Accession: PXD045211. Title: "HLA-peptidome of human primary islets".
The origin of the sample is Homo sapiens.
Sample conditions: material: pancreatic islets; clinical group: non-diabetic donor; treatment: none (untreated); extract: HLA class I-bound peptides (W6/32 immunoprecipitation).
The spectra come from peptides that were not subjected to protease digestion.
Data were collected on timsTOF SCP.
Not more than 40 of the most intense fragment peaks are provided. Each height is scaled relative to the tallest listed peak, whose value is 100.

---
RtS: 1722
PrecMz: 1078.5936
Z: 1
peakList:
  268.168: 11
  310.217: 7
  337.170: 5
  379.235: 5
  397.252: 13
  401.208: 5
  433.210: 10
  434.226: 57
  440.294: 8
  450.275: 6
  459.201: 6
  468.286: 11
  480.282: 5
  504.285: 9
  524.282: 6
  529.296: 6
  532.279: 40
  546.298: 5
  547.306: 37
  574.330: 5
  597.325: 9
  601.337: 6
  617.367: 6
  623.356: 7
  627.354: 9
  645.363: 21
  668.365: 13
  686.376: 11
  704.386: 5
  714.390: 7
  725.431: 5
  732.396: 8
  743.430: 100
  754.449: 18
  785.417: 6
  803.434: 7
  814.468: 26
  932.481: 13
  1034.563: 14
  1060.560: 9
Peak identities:
m/z 268.17: APV internal
m/z 310.22: PVI internal
m/z 397.25: PVIS internal
m/z 401.21: ISAE internal
m/z 433.21: b4
m/z 434.23: y4
m/z 468.29: PVISA internal
m/z 504.29: a5
m/z 529.30: y5-H2O
m/z 532.28: b5
m/z 547.31: y5
m/z 597.33: PVISAE internal
m/z 617.37: a6
m/z 627.35: b6-H2O
m/z 645.36: b6
m/z 714.39: b7-H2O
m/z 732.40: b7
m/z 743.43: y7
m/z 785.42: b8-H2O
m/z 803.43: b8
m/z 814.47: y8
m/z 932.48: b9
Candidate: TYAPVISAEK
Estimated probability: 99%
Modifications: none | Precursor mass error: +14.6 ppm | Bond coverage: 8 of 9 | Order not shown by the fragments: T1-Y2